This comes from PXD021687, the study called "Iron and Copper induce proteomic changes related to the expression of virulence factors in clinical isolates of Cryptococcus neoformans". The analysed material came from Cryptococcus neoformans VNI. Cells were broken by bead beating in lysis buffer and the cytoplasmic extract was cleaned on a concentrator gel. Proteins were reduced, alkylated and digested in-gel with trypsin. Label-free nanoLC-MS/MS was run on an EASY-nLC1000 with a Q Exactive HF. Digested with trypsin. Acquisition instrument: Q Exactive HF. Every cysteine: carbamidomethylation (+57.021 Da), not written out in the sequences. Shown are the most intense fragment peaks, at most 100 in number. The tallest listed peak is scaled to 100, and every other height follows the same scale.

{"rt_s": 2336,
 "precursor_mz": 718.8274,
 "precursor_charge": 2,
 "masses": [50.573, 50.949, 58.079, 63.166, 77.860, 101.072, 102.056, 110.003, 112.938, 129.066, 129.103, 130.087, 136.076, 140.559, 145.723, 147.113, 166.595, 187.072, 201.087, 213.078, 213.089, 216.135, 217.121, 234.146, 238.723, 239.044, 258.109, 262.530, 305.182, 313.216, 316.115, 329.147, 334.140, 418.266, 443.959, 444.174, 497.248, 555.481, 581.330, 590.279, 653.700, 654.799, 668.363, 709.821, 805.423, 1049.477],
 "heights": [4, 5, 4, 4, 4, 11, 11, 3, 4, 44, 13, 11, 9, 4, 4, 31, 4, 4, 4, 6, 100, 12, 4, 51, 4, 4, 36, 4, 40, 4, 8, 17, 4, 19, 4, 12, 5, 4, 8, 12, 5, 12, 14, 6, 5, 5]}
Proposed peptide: GAEADGMHSYLASK (99%)
Mass error: +0.0 ppm
Cleavages seen: 11 of 13
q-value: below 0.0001
From protein: D-lactaldehyde dehydrogenase (CNAG_02182, J9VN11)
Protein positions: 162-175
Matched peaks: 101.072 a2, 102.056 E immonium, 129.066 b2, 129.103 y1-H2O, 130.087 y1-NH3, 136.076 Y immonium, 147.113 y1, 187.072 int(AD), 201.087 int(AE), 216.135 y2-H2O, 217.121 y2-NH3, 234.146 y2, 258.109 b3, 305.182 y3, 316.115 int(EAD), 329.147 b4, 418.266 y4, 444.174 b5, 497.248 y9^2+, 581.330 y5, 590.279 y11^2+, 654.799 y12^2+, 668.363 y6, 709.821 parent-H2O^2+, 805.423 y7